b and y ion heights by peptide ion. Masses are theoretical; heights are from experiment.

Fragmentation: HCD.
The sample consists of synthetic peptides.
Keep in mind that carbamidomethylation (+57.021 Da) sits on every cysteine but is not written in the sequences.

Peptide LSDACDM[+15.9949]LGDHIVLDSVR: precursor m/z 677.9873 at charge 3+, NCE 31
175.119;0.251[y1] 201.123;0.587[b2] 274.187;0.056[y2]
316.150;0.329[b3] 361.219;0.422[y3] 387.187;0.109[b4]
469.775;0.099[y8^2] 476.246;0.209[y4] 555.799;0.143[y10^2]
589.330;0.315[y5] 612.341;0.252[y11^2] 685.858;0.314[y12^2]
688.399;0.500[y6] 743.372;0.431[y13^2] 801.483;0.172[y7]
823.387;0.865[y14^2] 858.906;0.646[y15^2] 916.419;1.000[y16^2]
938.542;0.159[y8] 959.935;0.905[y17^2] 1053.569;0.088[y9]
1110.590;0.278[y10]

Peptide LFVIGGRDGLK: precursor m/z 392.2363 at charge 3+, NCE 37
147.113;0.206[y1] 260.197;0.031[y2] 261.160;0.182[b2]
317.218;0.129[y3] 323.188;0.007[y6^2] 351.698;0.082[y7^2]
360.228;0.007[b3] 408.240;0.137[y8^2] 432.245;0.051[y4]
457.775;0.016[y9^2] 531.309;0.001[y10^2] 588.346;0.012[y5]
645.368;0.059[y6] 702.389;1.000[y7] 815.473;0.464[y8]
914.542;0.028[y9]

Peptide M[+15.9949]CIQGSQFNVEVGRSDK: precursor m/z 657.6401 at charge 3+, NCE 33
147.113;0.152[y1] 262.140;0.025[y2] 308.073;0.573[b2]
331.185;0.023[y6^2] 349.172;0.035[y3] 395.706;0.041[y7^2]
421.157;0.503[b3] 445.241;0.072[y8^2] 502.262;0.061[y9^2]
505.273;0.025[y4] 549.216;0.152[b4] 562.294;0.430[y5]
575.796;0.084[y10^2] 606.237;0.091[b5] 639.826;0.053[y11^2]
661.363;0.609[y6] 683.341;0.088[y12^2] 693.269;0.059[b6]
711.852;0.432[y13^2] 775.882;0.261[y14^2] 790.405;1.000[y7]
821.328;0.156[b7] 832.424;0.186[y15^2] 855.390;0.037[b15^2]
889.474;0.420[y8] 1003.517;0.455[y9] 1082.439;0.044[b9]
1150.585;0.250[y10] 1278.644;0.042[y11] 1365.676;0.027[y12]
1422.697;0.081[y13]

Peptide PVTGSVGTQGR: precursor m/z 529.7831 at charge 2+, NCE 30
175.119;0.045[y1] 197.128;0.508[b2] 298.176;0.119[b3]
355.198;0.046[b4] 360.199;0.029[y3] 431.723;0.026[y9^2]
442.230;0.051[b5] 461.247;0.021[y4] 481.257;0.021[y10^2]
518.268;0.242[y5] 617.337;0.111[y6] 704.369;0.116[y7]
761.390;0.239[y8] 862.438;1.000[y9] 961.506;0.108[y10]

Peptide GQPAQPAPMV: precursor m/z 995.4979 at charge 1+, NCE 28
186.087;0.052[b2] 249.127;0.010[y2] 283.140;0.026[b3]
346.180;0.782[y3] 354.177;0.186[b4] 417.217;0.069[y4]
482.236;0.273[b5] 514.269;1.000[y5] 579.289;0.052[b6]
642.328;0.092[y6] 650.326;0.326[b7] 747.378;0.011[b8]
810.418;0.457[y8] 878.419;0.039[b9]

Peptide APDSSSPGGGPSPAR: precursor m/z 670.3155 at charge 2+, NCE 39
169.097;0.126[b2] 175.119;0.190[y1] 284.124;0.102[b3]
371.156;0.152[b4] 398.209;0.078[y9^2] 584.315;0.073[y6]
641.337;0.085[y7] 698.358;0.098[y8] 795.411;1.000[y9]
882.443;0.294[y10] 969.475;0.200[y11] 1056.507;0.180[y12]
1171.534;0.249[y13]

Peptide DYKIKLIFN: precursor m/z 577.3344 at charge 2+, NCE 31
133.061;0.848[y1] 279.098;0.237[b2] 280.129;0.998[y2]
381.231;0.095[b6^2] 393.213;0.070[y3] 407.193;0.214[b3]
437.773;0.165[b7^2] 438.289;0.568[y7^2] 506.297;0.073[y4]
511.308;0.431[b8^2] 519.821;0.460[y8^2] 520.277;0.638[b4]
634.392;0.557[y5] 648.372;0.225[b5] 747.476;1.000[y6]
761.456;0.697[b6] 874.540;0.723[b7] 875.571;0.759[y7]
1021.608;0.296[b8]

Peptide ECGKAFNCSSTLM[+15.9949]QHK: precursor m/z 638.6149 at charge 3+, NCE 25
147.113;0.186[y1] 284.172;0.092[y2] 290.081;0.223[b2]
387.202;0.097[y6^2] 412.230;0.086[y3] 430.718;0.161[y7^2]
527.708;0.142[b9^2] 546.234;0.084[b5] 554.250;0.126[y9^2]
559.266;0.300[y4] 611.271;1.000[y10^2] 672.350;0.374[y5]
720.324;0.433[y12^2] 773.397;0.346[y6] 784.371;0.186[y13^2]
807.345;0.155[b7] 812.882;0.767[y14^2] 860.429;0.564[y7]
884.366;0.162[b15^2] 947.461;0.334[y8]

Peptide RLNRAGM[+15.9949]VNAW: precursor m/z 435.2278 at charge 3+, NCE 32
205.097;0.558[y1] 270.192;0.008[b2] 270.672;0.037[b4^2]
276.134;0.134[y2] 306.190;0.016[b5^2] 334.701;0.172[b6^2]
408.219;0.437[b7^2] 457.753;0.165[b8^2] 514.775;1.000[b9^2]
550.293;0.298[b10^2]

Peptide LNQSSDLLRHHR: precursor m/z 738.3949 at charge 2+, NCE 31
175.119;0.963[y1] 228.134;0.073[b2] 312.178;0.190[y2]
356.193;0.075[b3] 416.257;1.000[y6^2] 449.237;0.313[y3]
517.286;0.060[y8^2] 560.802;0.083[y9^2] 624.831;0.165[y10^2]
645.284;0.083[b6] 681.853;0.123[y11^2] 718.422;0.050[y5]
831.506;0.235[y6] 1027.553;0.185[b9] 1164.612;0.174[b10]
1301.671;0.700[b11]

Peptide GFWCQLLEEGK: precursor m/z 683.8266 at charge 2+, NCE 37
147.113;0.321[y1] 204.134;1.000[y2] 205.097;0.198[b2]
333.177;0.625[y3] 391.176;0.238[b3] 462.219;0.838[y4]
575.304;0.986[y5] 688.388;0.709[y6] 816.446;0.423[y7]
976.477;0.926[y8] 1162.556;0.209[y9]

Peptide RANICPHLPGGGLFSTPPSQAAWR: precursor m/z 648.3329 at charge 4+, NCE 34
175.119;0.345[y1] 361.198;0.043[y2] 408.212;0.205[y7^2]
425.211;0.358[b7^2] 432.235;0.051[y3] 455.272;0.060[b4]
456.738;1.000[y8^2] 481.753;0.202[b8^2] 503.272;0.077[y4]
507.262;0.049[y9^2] 530.279;0.068[b9^2] 558.790;0.035[b10^2]
587.301;0.088[b11^2] 615.303;0.152[b5] 615.812;0.592[b12^2]
631.331;0.147[y5] 659.343;0.117[y19^3] 672.354;0.616[b13^2]
712.356;0.034[b6] 718.363;0.198[y6] 720.365;0.041[b21^3]
745.888;0.167[b14^2] 789.404;0.091[b15^2] 815.416;0.747[y7]
849.415;0.169[b7] 888.454;0.030[b17^2] 912.469;0.721[y8]
962.499;0.585[b8] 1013.516;0.045[y9] 1100.548;0.064[y10]